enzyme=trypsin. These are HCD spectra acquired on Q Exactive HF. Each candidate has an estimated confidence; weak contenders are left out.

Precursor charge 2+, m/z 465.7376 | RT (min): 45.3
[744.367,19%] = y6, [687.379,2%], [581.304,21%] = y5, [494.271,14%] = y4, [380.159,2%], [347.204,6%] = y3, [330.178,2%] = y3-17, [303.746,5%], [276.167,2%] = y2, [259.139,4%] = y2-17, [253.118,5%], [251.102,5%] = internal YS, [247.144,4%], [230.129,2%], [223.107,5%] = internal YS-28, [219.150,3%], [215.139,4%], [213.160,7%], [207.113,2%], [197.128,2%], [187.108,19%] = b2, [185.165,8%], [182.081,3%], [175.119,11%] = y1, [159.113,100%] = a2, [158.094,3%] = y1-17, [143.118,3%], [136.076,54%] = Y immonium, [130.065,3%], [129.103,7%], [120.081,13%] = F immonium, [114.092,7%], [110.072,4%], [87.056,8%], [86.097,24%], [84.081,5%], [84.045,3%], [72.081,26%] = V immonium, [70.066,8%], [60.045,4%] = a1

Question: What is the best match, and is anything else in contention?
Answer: SVYSFATR (0.99)